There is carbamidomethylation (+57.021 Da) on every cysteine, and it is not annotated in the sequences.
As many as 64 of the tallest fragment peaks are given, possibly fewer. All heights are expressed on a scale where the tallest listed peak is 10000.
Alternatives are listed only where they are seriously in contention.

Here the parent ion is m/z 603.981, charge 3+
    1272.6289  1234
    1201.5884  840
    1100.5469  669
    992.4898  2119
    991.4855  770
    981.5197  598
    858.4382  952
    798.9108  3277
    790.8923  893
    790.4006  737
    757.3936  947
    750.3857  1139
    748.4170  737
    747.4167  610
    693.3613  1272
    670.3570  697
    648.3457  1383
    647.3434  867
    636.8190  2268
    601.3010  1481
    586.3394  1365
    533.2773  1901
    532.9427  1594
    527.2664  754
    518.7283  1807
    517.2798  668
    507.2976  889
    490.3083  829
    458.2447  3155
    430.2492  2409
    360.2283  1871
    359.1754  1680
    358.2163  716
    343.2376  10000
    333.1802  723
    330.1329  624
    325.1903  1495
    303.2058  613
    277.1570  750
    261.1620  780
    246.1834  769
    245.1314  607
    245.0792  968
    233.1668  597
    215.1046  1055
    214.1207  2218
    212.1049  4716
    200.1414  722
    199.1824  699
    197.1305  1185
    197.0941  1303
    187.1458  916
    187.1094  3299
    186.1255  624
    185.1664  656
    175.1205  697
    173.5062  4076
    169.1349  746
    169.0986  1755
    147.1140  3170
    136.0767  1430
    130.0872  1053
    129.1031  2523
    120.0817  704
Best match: VNPNIATNQTSHSLADK, probability 99%
Chemical formula: C75H124N24O28
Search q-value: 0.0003
Protein's organism: Saccharomyces cerevisiae
Precursor neutral mass: 1808.921 Da
Cleavage: one end was not made by the enzyme
Matched peaks: {"y(1)": 147.1140, "y(3)": 333.1802, "y(6)": 670.3570, "y(7)": 757.3936, "y(8)": 858.4382, "y(10)": 1100.5469, "y(11)": 1201.5884, "y(11)^2": 601.3010, "y(12)": 1272.6289, "y(12)^2": 636.8190, "y(13)^2": 693.3613, "y(14)^2": 750.3857, "y(15)^2": 798.9108, "y(15)^3": 532.9427, "b(2)": 214.1207, "y(1)-18": 129.1031, "y(1)-17": 130.0872, "y(15)-17^2": 790.4006, "b(2)-17": 197.0941, "a(2)": 186.1255, "internal PNI": 325.1903, "y(15)^3+i": 533.2773}

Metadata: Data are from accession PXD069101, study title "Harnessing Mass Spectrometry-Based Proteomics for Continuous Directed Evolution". Derived from Saccharomyces cerevisiae. The sample: method: nano C18 LC, Orbitrap Fusion DDA, label-free. The proteins had been digested by trypsin. Fragment ions were generated by HCD.